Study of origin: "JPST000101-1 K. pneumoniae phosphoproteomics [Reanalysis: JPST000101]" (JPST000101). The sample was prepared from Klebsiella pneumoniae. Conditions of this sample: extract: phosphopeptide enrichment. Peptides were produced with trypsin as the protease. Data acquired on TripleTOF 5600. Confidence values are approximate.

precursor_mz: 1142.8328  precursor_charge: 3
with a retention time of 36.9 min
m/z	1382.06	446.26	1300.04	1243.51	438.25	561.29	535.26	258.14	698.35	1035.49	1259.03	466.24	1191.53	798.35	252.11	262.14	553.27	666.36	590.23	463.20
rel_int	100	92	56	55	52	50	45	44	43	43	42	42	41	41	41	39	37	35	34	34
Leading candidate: LTNHSLYLYGHC[Carbamidomethyl]AEGDC[Carbamidomethyl]REDEHAHDAVEK - 90%
Modified residues: carbamidomethylation on C12 and carbamidomethylation on C17 | Share of listed intensity explained: 50% | Cleavages seen: 7 of 28 | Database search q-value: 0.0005 | Neutral mass: 3425.477 Da | Order not fixed by the main ion series: L1-H4, S5-L6, Y7-D16, C17-D20, E21-A23, A26-K29
Peak annotations:
m/z 252.11: internal NH
m/z 258.14: y2-18
m/z 438.25: a4
m/z 446.26: y4
m/z 466.24: b4
m/z 561.29: y5
m/z 666.36: b6
m/z 698.35: y6
m/z 798.35: y13^2+
m/z 1035.49: y9